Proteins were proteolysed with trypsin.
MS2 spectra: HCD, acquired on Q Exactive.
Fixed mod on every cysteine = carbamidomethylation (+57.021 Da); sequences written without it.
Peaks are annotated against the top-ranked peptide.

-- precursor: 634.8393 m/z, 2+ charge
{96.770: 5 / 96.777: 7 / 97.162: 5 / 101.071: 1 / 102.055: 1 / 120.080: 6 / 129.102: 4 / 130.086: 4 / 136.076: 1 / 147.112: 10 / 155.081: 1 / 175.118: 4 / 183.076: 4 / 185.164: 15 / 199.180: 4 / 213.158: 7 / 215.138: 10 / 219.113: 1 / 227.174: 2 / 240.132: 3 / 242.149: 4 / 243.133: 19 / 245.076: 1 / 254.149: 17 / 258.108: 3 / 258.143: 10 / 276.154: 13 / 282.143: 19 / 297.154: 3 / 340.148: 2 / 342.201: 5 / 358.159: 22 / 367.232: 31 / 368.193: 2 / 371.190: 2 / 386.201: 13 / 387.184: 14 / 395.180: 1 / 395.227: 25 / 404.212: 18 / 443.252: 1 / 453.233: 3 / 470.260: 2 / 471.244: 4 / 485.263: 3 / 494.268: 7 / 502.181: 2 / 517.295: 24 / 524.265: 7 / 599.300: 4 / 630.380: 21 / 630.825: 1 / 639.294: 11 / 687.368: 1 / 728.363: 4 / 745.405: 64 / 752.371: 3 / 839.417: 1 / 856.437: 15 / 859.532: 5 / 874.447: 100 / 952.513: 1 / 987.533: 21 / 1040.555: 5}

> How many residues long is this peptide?
11 residues in total.

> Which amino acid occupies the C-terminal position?
The residue is lysine (K).

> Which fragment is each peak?
147.112  y1 +K
276.154  y2 +E
404.212  y3 +Q
517.295  y4 +L
630.380  y5 +L
745.405  y6 +D
874.447  y7 +E
987.533  y8 +I
494.268  y8(2+)
183.076  b2 +[-17.0265]-QA
282.143  b3 +V
395.227  b4 +I
524.265  b5 +E
639.294  b6 +D
752.371  b7 +L
129.102  y1-H2O
130.086  y1-NH3
258.143  y2-H2O
386.201  y3-H2O
387.184  y3-NH3
856.437  y7-H2O
485.263  y8-H2O(2+)
155.081  a2
254.149  a3
367.232  a4
185.164  VI-CO internal
199.180  LL-CO internal
213.158  VI internal
215.138  IE-CO internal
227.174  LL internal
242.149  LQ internal
243.133  IE internal
245.076  ED internal
258.108  QE internal
340.148  IED-H2O internal
342.201  VIE internal
358.159  IED internal
371.190  LQE internal
470.260  DLLQ internal
471.244  IEDL internal
101.071  immonium Q
102.055  immonium E

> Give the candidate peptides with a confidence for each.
{"[-17.0265]-QAVIEDLLQEK": "confident, 99%"}

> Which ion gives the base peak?
m/z 874.447 corresponds to y7, i.e. the last 7 residues (EDLLQEK), charge 1+.